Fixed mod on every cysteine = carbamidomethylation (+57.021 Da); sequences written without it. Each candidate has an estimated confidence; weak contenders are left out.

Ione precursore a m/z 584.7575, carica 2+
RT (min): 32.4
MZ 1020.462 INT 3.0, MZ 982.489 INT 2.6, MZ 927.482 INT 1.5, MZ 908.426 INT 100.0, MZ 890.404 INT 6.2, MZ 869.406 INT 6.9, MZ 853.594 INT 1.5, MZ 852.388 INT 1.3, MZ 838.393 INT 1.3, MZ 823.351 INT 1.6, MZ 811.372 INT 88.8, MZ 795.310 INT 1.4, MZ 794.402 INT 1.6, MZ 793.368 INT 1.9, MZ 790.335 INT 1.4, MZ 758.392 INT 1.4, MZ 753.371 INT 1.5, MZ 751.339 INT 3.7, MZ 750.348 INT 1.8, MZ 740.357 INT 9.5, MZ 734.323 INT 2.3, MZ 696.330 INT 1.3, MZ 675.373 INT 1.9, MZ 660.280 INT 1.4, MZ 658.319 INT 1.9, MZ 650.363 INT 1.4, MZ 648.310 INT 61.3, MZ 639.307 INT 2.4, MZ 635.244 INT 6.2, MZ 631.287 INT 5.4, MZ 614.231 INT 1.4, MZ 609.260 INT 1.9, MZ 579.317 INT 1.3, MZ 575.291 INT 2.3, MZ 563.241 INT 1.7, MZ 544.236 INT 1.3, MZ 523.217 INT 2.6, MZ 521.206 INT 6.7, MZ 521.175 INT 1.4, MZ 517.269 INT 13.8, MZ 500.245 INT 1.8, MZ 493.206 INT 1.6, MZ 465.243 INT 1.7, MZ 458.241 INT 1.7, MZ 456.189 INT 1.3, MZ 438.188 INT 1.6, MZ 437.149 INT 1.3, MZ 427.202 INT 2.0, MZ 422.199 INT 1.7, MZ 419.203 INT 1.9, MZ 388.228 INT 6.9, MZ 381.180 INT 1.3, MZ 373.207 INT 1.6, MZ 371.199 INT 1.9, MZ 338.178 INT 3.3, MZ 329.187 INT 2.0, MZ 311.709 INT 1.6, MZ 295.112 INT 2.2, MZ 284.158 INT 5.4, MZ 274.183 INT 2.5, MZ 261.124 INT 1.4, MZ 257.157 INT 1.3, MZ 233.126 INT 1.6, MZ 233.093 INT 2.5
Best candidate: MEPYMENVR [secure, 99%]
Formula: C49H77N13O16S2 | Error: -4.1 ppm | Share of listed intensity explained: 75% | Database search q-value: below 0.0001 | Precursor neutral mass: 1167.500 Da | Stretches of unproven order: M1-E2, V8-R9
Identified fragments: [(274.183, "y2"), (388.228, "y3"), (517.269, "y4"), (648.310, "y5"), (811.372, "y6"), (908.426, "y7"), (521.206, "b4"), (257.157, "y2-NH3"), (371.199, "y3-NH3"), (500.245, "y4-NH3"), (631.287, "y5-NH3"), (793.368, "y6-H2O"), (233.093, "a2"), (493.206, "a4"), (233.126, "internal PY-CO"), (261.124, "internal PY"), (295.112, "internal YM"), (635.244, "internal PYMEN")]

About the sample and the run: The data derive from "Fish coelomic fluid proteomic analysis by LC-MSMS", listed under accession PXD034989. Proteins were proteolysed with trypsin. The experiment used timsTOF Pro as its mass spectrometer.